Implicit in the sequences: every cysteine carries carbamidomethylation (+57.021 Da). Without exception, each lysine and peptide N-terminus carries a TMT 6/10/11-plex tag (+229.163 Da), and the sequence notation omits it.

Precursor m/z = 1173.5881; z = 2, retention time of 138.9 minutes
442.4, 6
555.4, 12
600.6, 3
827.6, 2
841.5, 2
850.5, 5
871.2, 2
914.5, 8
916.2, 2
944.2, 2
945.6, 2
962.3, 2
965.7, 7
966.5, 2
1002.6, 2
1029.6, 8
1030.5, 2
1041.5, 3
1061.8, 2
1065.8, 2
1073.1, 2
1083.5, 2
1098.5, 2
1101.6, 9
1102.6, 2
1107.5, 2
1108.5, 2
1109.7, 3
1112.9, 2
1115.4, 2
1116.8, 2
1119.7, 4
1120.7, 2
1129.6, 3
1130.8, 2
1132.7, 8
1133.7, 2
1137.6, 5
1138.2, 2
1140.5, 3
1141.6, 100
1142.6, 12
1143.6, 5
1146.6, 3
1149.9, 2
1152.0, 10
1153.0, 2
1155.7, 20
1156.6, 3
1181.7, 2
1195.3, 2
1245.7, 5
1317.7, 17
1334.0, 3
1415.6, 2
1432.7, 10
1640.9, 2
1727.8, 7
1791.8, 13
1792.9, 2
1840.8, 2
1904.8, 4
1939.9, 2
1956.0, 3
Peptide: LVLPM[Oxidation]DDSEPALNSLDDTR
Est. probability: 0.99
Chemical formula: C96[13C]4H165N24[15N]O37S
Precursor mass error: -0.3 ppm
Share of listed intensity explained: 32%
Bond coverage: 10 of 18
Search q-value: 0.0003
Taxon: Mus musculus
Stretches of unproven order: P4-D6, P10-N13, L15-D16, D17-R19
Labelled peaks:
* 1101.6 = y10+
* 1317.7 = y12+
* 1432.7 = y13+
* 1791.8 = y16+
* 1904.8 = y17+
* 1002.6 = y18++
* 442.4 = b2+
* 555.4 = b3+
* 914.5 = b6+
* 1029.6 = b7+
* 1116.8 = b8+
* 1245.7 = b9+
* 1640.9 = b13+
* 1727.8 = b14+
* 1956.0 = b16+
* 1098.5 = b8-H2O+
* 1030.5 = b7+ iso1
* 1102.6 = y10+ iso1
* 1792.9 = y16+ iso1

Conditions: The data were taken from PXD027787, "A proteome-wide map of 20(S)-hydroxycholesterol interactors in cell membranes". Species of origin: Mus musculus. Sample conditions: strain: NIH3T3; material: cell lysate; extract: biotinylated 20(S)-hydroxycholesterol probe pulldown; method: TMT6plex labelling, real-time search. Protease: trypsin. The experiment used CID for fragmentation. Low-resolution MS/MS; allow 0.5 m/z on fragment masses.